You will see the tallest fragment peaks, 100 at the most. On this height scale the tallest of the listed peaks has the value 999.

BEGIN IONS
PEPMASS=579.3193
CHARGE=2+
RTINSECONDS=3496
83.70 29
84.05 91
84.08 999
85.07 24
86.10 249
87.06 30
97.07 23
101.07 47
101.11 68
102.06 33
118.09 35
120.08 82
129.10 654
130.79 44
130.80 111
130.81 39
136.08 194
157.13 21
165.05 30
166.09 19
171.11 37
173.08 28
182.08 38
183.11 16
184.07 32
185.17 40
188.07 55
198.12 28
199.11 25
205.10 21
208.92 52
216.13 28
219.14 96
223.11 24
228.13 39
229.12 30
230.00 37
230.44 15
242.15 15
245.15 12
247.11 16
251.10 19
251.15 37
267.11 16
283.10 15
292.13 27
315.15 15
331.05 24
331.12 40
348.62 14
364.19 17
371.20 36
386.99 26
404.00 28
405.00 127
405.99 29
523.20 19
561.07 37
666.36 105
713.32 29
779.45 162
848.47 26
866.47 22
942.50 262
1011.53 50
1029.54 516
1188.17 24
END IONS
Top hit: KSYLSRLQY
How sure: high
Other possibilities: nothing close
Mods: none
Molecular formula: C53H84N14O15
Calculated mass: 1156.6241 Da
Precursor error: -0.0 ppm
Share of listed intensity explained: 56%
Backbone bonds with an ion: 5 of 8
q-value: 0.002
Organism: Homo sapiens
Interpreted peaks: 84.05 -> immonium Q-NH3 | 84.08 -> immonium K-NH3 | 86.10 -> immonium L/I | 101.07 -> immonium Q | 101.11 -> a1 | 136.08 -> immonium Y | 182.08 -> y1 | 198.12 -> b2-H2O | 199.11 -> b2-NH3 | 216.13 -> b2 | 292.13 -> y2-H2O | 364.19 -> int. SYL | 666.36 -> y5 | 779.45 -> y6 | 942.50 -> y7 | 1011.53 -> y8-H2O | 1029.54 -> y8

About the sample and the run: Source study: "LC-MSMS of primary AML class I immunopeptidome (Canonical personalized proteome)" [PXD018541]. The sample derives from Homo sapiens. Sample details: material: leukemic blasts; clinical group: acute myeloid leukemia; extract: MHC class I peptides. The peptides went into the measurement without being digested by a protease. Measured on Q Exactive HF.